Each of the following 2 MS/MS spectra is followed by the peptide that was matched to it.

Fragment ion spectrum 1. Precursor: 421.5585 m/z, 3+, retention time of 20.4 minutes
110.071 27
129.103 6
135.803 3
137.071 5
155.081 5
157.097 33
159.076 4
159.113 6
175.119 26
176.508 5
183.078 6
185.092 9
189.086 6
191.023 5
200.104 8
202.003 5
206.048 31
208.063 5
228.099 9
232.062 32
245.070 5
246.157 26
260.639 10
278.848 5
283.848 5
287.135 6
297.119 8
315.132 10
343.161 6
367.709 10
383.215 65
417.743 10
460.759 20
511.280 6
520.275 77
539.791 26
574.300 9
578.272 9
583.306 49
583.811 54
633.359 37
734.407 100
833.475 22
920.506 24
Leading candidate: PSGTSVTLHHAR
Posterior probability: 0.99
Chemical formula: C53H87N19O17
Monoisotopic mass: 1261.6527 Da
Measured neutral mass: 1261.654 Da
Residues whose order the peaks leave open: none
Labelled peaks:
110.071 27 Imm-H
129.103 6 ?
135.803 3 ?
137.071 5 ?
155.081 5 ?
157.097 33 a2
159.076 4 GT internal
159.113 6 ?
175.119 26 y1
176.508 5 ?
183.078 6 ?
185.092 9 b2
189.086 6 TS internal
191.023 5 ?
200.104 8 ?
202.003 5 ?
206.048 31 ?
208.063 5 ?
228.099 9 ?
232.062 32 ?
245.070 5 ?
246.157 26 y2
260.639 10 y4++
278.848 5 ?
283.848 5 ?
287.135 6 ?
297.119 8 ?
315.132 10 ?
343.161 6 b4
367.709 10 y6++
383.215 65 y3
417.743 10 ?
460.759 20 y8++
511.280 6 y9++
520.275 77 y4
539.791 26 y10++
574.300 9 y11-H2O++
578.272 9 ?
583.306 49 y11++
583.811 54 y11++ 13C
633.359 37 y5
734.407 100 y6
833.475 22 y7
920.506 24 y8

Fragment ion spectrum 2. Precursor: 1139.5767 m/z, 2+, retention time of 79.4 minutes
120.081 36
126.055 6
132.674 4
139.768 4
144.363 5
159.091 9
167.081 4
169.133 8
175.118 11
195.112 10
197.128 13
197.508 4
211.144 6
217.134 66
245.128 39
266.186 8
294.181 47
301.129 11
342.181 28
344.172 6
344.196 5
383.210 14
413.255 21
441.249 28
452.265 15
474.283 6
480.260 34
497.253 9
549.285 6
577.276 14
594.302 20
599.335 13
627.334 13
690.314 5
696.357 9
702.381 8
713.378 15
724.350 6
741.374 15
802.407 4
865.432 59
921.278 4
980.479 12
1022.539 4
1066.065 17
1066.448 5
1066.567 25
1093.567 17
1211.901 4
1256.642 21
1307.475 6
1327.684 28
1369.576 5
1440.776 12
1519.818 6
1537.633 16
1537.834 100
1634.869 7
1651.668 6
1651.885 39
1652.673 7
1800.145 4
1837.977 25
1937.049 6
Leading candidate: FPPVWNPIAYLDYNNLWR
Posterior probability: 0.98
Chemical formula: C112H152N26O26
Monoisotopic mass: 2277.1371 Da
Measured neutral mass: 2277.139 Da
Residues whose order the peaks leave open: F1-P2, P7-A9, Y10-D12, Y13-N15, L16-W17
Labelled peaks:
120.081 36 Imm-F
126.055 6 ?
132.674 4 ?
139.768 4 ?
144.363 5 ?
159.091 9 Imm-W
167.081 4 ?
169.133 8 ?
175.118 11 y1
195.112 10 ?
197.128 13 ?
197.508 4 ?
211.144 6 ?
217.134 66 a2
245.128 39 b2
266.186 8 ?
294.181 47 PPV internal
301.129 11 ?
342.181 28 b3
344.172 6 y2-NH3
344.196 5 ?
383.210 14 PVW internal
413.255 21 a4
441.249 28 b4
452.265 15 ?
474.283 6 y3
480.260 34 PPVW internal
497.253 9 PVWN internal
549.285 6 ?
577.276 14 ?
594.302 20 PPVWN internal
599.335 13 a5
627.334 13 b5
690.314 5 ?
696.357 9 ?
702.381 8 ?
713.378 15 a6
724.350 6 b6-NH3
741.374 15 b6
802.407 4 ?
865.432 59 y6
921.278 4 ?
980.479 12 ?
1022.539 4 b9
1066.065 17 ?
1066.448 5 ?
1066.567 25 ?
1093.567 17 ?
1211.901 4 ?
1256.642 21 ?
1307.475 6 ?
1327.684 28 ?
1369.576 5 ?
1440.776 12 ?
1519.818 6 ?
1537.633 16 ?
1537.834 100 ?
1634.869 7 ?
1651.668 6 ?
1651.885 39 ?
1652.673 7 ?
1800.145 4 ?
1837.977 25 ?
1937.049 6 ?

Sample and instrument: The sample derives from Homo sapiens. Ions fragmented via HCD.